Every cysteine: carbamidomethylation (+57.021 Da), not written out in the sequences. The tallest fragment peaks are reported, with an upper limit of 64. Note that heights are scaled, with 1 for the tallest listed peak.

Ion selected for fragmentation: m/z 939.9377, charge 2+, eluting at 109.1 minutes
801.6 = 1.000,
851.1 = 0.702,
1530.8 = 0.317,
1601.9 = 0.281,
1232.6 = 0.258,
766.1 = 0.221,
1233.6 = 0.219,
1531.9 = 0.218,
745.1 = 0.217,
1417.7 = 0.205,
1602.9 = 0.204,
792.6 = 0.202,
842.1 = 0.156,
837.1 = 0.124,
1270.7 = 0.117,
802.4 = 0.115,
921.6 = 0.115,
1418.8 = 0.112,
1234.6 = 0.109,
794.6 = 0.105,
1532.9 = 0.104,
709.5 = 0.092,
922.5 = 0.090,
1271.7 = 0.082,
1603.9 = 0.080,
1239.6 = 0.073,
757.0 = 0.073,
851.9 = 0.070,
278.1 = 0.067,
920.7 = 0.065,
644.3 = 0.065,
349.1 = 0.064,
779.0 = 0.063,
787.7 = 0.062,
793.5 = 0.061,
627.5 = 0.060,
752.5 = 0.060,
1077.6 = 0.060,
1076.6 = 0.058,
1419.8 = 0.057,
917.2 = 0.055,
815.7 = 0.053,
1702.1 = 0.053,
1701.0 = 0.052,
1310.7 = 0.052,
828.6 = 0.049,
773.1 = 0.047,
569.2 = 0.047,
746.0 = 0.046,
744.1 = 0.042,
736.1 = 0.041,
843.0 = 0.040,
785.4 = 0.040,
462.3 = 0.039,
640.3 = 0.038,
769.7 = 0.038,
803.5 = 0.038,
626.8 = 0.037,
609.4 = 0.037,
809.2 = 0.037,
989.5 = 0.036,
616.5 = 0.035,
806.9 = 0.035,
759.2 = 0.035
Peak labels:
y2	278.1
y3	349.1
y4	462.3
y5	609.4
y9	989.5
y10	1076.6
y11	1239.6
y12	1310.7
b6	569.2
b7	640.3
b13	1270.7
b14	1417.7
b14++	709.5
b15	1530.8
b15++	766.1
b16	1601.9
b16++	801.6
b17	1701.0
b17++	851.1
b8-H2O	785.4
b16-H2O++	792.6
b17-H2O++	842.1
b13 isotope	1271.7
b14 isotope	1418.8
b15 isotope	1531.9
b16 isotope	1602.9
b17 isotope	1702.1
Peptide call: GPVTDVAYSHDGAFLAVC
Confidence: confident, 99%
Lower-ranked matches: nothing close
Monoisotopic mass: 1877.8618 Da
Mass error: -0.5 ppm
Taxon: Homo sapiens
Neutral mass: 1877.861 Da
Stretches of unproven order: G1-V6, H10-A13

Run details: Sample from Homo sapiens. Sample conditions: material: carotid atherosclerotic plaque tissue; clinical group: carotid atherosclerosis; method: SDS-PAGE in-gel tryptic digest, label-free LC-MS/MS; fraction: gel band 9. enzyme=trypsin. Method used for fragmentation: CID. Fragment m/z values are accurate only to about 0.5.